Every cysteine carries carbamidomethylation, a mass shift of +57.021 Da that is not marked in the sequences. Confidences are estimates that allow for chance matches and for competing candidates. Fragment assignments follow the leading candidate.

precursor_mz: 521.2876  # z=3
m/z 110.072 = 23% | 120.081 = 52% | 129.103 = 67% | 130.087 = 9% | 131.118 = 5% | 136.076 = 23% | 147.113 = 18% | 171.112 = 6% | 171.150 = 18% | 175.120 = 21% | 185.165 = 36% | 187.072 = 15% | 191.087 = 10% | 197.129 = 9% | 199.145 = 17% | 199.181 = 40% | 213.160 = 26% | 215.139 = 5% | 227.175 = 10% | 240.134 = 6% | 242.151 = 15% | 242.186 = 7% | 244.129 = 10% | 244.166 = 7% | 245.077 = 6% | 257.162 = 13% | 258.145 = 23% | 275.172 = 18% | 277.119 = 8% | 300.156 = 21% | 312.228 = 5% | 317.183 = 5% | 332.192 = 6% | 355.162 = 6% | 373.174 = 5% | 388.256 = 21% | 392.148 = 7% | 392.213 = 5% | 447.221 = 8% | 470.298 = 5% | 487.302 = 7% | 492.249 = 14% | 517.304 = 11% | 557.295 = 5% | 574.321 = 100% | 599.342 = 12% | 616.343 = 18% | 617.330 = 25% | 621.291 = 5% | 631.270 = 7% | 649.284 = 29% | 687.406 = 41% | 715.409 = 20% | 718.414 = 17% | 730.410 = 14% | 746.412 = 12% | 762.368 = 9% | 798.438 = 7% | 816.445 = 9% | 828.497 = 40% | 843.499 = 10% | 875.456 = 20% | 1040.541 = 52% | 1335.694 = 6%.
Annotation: imm F (120.081) | y1-H2O (129.103) | y1-NH3 (130.087) | y1 (147.113) | a2 (199.181) | b2 (227.175) | y2-H2O (257.162) | y2-NH3 (258.145) | y2 (275.172) | int. EIG (300.156) | int. KDE-H2O (355.162) | int. KDE (373.174) | y3 (388.256) | int. DEF (392.148) | b4 (470.298) | y4 (517.304) | y5-NH3 (557.295) | y5 (574.321) | b5 (599.342) | y6 (687.406) | a6 (718.414) | b6 (746.412) | y7-H2O (798.438) | y7 (816.445) | b7 (875.456) | y11 (1335.694)
First choice: LIKDEFEIGELQK
Certainty: 99%
Modified residues: none; Formula: C71H116N16O23; Monoisotopic mass: 1560.8399 Da; Error: +0.7 ppm; Bonds covered: 10 of 12; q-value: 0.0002; Protein match: Xaa-Pro aminopeptidase (pepPI, A0ABY3Z1R9); Protein positions: 217-229; Taxon: Streptomyces rimosus; Measured neutral mass: 1560.841 Da

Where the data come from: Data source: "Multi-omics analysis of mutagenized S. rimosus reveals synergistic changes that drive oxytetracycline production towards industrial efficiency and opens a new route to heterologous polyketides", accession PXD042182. Species of origin: Streptomyces rimosus subsp. rimosus. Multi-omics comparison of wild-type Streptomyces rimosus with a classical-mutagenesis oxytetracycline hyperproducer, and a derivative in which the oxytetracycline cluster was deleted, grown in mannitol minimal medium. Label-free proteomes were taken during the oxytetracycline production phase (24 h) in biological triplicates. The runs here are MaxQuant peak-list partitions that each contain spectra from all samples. Experimental condition: material: cells. enzyme=trypsin. Instrument = Q Exactive HF. Fragment m/z values are singly charged equivalents where a charge could be assigned, and as recorded otherwise.